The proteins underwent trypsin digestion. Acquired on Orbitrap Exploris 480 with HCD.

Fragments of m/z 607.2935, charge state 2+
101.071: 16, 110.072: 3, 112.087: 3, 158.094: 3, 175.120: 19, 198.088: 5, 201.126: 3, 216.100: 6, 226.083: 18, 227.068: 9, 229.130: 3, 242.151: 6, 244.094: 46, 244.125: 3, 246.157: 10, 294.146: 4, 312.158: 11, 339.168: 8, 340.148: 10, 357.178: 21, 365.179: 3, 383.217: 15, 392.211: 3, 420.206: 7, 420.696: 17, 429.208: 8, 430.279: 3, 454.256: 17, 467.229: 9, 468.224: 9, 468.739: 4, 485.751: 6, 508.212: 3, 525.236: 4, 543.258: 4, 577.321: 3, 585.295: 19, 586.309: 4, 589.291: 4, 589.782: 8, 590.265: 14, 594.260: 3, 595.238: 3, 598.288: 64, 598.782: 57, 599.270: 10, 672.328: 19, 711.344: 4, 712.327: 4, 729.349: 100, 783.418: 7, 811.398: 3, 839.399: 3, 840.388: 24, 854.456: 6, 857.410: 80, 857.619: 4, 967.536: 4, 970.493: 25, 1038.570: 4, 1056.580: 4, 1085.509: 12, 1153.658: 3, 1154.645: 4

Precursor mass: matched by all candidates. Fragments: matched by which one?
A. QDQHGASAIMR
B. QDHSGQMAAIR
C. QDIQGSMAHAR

Final answer: C, QDIQGSMAHAR.

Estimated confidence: high
Peak assignments:
  101.071 a1
  110.072 imm(H)
  112.087 imm(R-NH3)
  158.094 y1-NH3
  175.120 y1
  216.100 a2
  226.083 b2-H2O
  227.068 b2-NH3
  229.130 y2-NH3
  242.151 int IQ
  244.094 b2
  246.157 y2
  339.168 b3-H2O
  340.148 b3-NH3
  357.178 b3
  365.179 y7^2
  383.217 y3
  420.206 y8-H2O^2
  420.696 y8-NH3^2
  429.208 y8^2
  454.256 y4
  467.229 b4-H2O
  485.751 y9^2
  525.236 b5-NH3
  585.295 y5
  598.288 prec-H2O^2
  598.782 prec-NH3^2
  672.328 y6
  711.344 y7-H2O
  712.327 y7-NH3
  729.349 y7
  839.399 y8-H2O
  840.388 y8-NH3
  857.410 y8
  970.493 y9
Likely also present: RLAANQEAIAR (2+), giving y4 430.279, b7 783.418, b8 854.456, b9 967.536, b10 1038.570, y10 1056.580